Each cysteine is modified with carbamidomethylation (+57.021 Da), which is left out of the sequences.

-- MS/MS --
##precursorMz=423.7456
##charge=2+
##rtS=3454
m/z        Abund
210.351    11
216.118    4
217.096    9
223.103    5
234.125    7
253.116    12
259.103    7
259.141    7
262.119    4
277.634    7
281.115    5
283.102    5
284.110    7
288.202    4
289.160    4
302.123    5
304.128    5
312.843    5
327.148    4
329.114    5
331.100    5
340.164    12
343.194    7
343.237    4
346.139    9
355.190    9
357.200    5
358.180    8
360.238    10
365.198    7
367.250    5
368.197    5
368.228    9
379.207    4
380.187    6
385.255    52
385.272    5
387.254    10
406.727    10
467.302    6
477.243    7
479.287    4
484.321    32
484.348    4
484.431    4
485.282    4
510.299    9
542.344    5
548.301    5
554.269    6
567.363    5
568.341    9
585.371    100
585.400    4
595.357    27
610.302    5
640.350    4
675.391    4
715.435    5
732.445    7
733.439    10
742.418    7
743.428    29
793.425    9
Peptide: NFTVPIR (prob. 99%)
Modified residues: none
Elemental formula: C39H63N11O10
Calculated mass: 845.4759 Da
Share of listed intensity explained: 40%
Bond coverage: 5 of 6
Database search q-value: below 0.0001
What each peak is:
585.371  y5
385.255  y3
484.321  y4
346.139  b3-NH3
568.341  y5-NH3
368.228  y3-NH3
234.125  a2
732.445  y6
467.302  y4-NH3
567.363  y5-H2O
262.119  b2
288.202  y2

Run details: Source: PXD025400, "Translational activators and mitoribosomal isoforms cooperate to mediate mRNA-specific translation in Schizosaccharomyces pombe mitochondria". The origin of the sample is Schizosaccharomyces pombe 927. Recorded for this sample: material: mitochondria; extract: anti-cMyc immunoprecipitate. Digestion: trypsin. Instrument of acquisition: timsTOF Pro.